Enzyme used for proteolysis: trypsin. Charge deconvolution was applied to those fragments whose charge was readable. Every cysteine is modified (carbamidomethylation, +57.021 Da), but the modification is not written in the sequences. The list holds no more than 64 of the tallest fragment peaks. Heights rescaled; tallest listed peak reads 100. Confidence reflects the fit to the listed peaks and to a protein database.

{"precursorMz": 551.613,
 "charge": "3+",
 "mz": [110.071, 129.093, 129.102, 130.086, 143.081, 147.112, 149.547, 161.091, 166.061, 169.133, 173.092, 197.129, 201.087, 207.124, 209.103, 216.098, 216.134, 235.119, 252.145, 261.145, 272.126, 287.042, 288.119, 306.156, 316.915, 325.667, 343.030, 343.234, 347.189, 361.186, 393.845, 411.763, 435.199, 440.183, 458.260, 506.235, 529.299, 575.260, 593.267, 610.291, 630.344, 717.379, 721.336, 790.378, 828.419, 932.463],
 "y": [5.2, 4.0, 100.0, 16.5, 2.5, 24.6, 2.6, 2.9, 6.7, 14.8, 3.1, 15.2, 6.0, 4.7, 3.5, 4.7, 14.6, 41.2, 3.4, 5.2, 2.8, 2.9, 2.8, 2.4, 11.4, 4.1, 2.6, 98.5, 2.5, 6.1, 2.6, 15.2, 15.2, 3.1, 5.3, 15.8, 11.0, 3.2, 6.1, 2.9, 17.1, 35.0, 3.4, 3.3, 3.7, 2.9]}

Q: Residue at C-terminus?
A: The residue is lysine (K).

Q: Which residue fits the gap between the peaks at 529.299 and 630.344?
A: The distance between the peaks is 101.045, which fits the residue mass of threonine (T), 101.048.

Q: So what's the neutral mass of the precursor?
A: 1651.817 Da [(m/z − 1.00728) × 3].

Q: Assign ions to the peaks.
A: 110.071 is Imm-H, 129.102 is y1-H2O, 130.086 is y1-NH3, 147.112 is y1, 169.133 is internal PV-CO, 173.092 is internal TA, 197.129 is internal PV, 201.087 is internal AE, 207.124 is internal PH-CO, 209.103 is internal HA, 216.098 is internal SQ, 216.134 is b2, 235.119 is internal PH, 261.145 is b5^2+, 272.126 is internal AEA, 288.119 is internal EAS, 306.156 is internal PHA, 325.667 is b6^2+, 343.234 is y3, 361.186 is b7^2+, 435.199 is internal PHAE, 458.260 is y4, 506.235 is internal PHAEA, 529.299 is y5, 593.267 is internal PHAEAS, 630.344 is y6, 717.379 is y7, 790.378 is b8-H2O, 828.419 is y8-NH3, 932.463 is y9

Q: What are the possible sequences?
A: {"SKPHAEASQSTADPVK": 0.99}

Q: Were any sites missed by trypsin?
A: No missed sites.

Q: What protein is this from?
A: 5'-AMP-activated protein kinase subunit gamma-2 (LOC118273256, A0A9R0DSN4, Spodoptera frugiperda), residues 195 to 210; number of other genes with the same peptide: 1.

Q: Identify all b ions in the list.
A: b2, b5, b6 and b7.

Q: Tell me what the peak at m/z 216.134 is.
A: Ion: b2. m/z: 216.134. Corresponds to the first 2 residues (SK), charge 1+.